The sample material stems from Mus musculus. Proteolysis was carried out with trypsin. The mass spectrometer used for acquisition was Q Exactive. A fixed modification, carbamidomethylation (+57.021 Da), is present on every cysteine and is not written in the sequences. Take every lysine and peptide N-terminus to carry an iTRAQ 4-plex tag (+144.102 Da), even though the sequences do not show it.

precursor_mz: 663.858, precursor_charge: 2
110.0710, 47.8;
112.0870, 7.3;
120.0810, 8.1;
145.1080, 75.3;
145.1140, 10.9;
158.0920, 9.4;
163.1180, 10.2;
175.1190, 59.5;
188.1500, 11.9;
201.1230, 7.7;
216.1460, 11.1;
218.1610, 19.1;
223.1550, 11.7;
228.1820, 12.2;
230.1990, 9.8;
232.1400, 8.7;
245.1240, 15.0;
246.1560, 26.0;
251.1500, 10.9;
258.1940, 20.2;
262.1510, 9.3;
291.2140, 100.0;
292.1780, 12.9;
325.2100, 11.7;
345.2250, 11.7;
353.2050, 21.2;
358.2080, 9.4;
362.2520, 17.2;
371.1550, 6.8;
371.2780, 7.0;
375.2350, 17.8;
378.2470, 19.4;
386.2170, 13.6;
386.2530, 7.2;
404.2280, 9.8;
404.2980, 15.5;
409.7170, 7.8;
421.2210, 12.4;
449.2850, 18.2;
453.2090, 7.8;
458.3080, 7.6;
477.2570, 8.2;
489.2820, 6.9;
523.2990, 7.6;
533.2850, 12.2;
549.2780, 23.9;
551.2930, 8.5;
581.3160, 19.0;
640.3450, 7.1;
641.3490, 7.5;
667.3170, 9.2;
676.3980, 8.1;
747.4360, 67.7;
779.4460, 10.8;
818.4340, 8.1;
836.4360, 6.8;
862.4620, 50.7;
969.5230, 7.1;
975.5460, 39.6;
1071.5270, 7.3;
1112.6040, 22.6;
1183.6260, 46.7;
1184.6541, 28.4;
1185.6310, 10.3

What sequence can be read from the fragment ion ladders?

The 2+ precursor ion, m/z 663.858, has neutral mass 1325.701 Da.

The y ladder begins at 19.018 (water plus a proton) and is read from the C-terminus:
y1 291.2140: +272.1962 = K(+144.10)
y2 362.2520: +71.0380 = A
y3 449.2850: +87.0330 = S
Gap between the last y ion and the whole peptide (MH+): 877.42 = an unresolved gap

The b ladder begins at 1.007 (a proton) and is read from the N-terminus:
b1 292.1780: +291.1707 = F with the terminal +144.10
b2 421.2210: +129.0430 = E
b3 549.2780: +128.0570 = Q

The complement of y 449.2850 lies 329.15 from b 549.2780: an unresolved gap

Putting the steps together: FEQ[329.15]SAK. This is not a full sequence.

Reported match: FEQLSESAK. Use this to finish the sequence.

329.15 Da is LSE, whose residues add up to 329.159.
Total: 1325.707 Da calculated, 1325.701 Da from the precursor.

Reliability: near certain, 98%
Assignments: 291.2140 is y1, 145.1080 is whole tag, 549.2780 is b3, 449.2850 is y3, 362.2520 is y2, 292.1780 is b1, 421.2210 is b2, 345.2250 is y2-NH3, 120.0810 is immonium F